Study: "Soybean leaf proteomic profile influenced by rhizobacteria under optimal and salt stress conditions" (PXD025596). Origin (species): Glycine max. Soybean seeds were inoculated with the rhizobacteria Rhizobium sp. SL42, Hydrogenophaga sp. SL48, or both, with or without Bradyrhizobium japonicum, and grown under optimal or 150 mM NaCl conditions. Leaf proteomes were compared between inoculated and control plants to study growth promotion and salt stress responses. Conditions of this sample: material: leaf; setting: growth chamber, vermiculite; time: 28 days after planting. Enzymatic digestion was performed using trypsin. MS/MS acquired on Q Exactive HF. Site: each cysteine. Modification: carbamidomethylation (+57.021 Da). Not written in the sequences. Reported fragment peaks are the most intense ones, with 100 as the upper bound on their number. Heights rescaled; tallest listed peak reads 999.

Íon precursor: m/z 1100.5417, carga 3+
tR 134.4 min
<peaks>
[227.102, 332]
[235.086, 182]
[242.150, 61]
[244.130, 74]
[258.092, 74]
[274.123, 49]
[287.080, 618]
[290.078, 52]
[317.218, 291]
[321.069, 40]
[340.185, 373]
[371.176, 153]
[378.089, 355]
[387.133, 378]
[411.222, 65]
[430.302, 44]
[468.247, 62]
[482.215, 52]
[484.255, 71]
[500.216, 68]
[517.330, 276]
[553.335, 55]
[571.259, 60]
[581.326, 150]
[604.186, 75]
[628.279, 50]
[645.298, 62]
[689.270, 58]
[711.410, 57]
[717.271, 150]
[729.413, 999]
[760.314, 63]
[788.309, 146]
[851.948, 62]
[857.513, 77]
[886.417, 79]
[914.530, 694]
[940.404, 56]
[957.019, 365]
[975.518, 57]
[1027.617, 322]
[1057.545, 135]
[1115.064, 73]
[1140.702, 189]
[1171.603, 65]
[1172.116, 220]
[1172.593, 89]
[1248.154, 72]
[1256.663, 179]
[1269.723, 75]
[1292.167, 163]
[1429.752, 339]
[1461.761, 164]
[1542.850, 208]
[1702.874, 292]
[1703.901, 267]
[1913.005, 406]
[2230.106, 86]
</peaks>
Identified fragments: 227.102 is internal PE, 242.150 is internal LAG, 258.092 is internal CP, 274.123 is internal IC, 290.078 is internal CE, 317.218 is y3, 321.069 is internal CC, 340.185 is internal PEL, 371.176 is internal PIC, 378.089 is b3, 387.133 is internal CPE, 411.222 is internal PELA, 430.302 is y4, 468.247 is internal PELAG, 484.255 is internal PICL, 500.216 is internal CPEL, 517.330 is y5, 581.326 is internal PELAGL, 604.186 is b5, 689.270 is a6, 711.410 is y7-H2O, 717.271 is b6, 729.413 is y7, 760.314 is a7, 788.309 is b7, 851.948 is y15 2+, 857.513 is y8, 914.530 is y9, 940.404 is b9-H2O, 957.019 is y17 2+, 1027.617 is y10, 1057.545 is y19 2+, 1115.064 is y20 2+, 1140.702 is y11, 1171.603 is y21 2+, 1248.154 is y23-NH3 2+, 1256.663 is y23 2+, 1269.723 is y12, 1292.167 is y24 2+, 1429.752 is y13, 1461.761 is y27 2+, 1542.850 is y14, 1702.874 is y15, 1913.005 is y17
Best candidate: GCCPELAGLIDSNPICLCELLGKPDSIGIK
Confidence in the match: 99%
Mods: only the fixed ones
Formula: C140H235N37O46S4
Monoisotopic mass: 3298.6070 Da
Precursor error: -1.1 ppm
Explained intensity: 81%
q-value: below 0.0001
From protein: Bifunctional inhibitor/plant lipid transfer protein/seed storage helical domain-containing protein (LOC100306166, C6SY96)
Protein's organism: Glycine max
Residues whose order the peaks leave open: G1-C3, P4-E5, G8-L9, S12-N13, P14-I15, P24-D25, G28-K30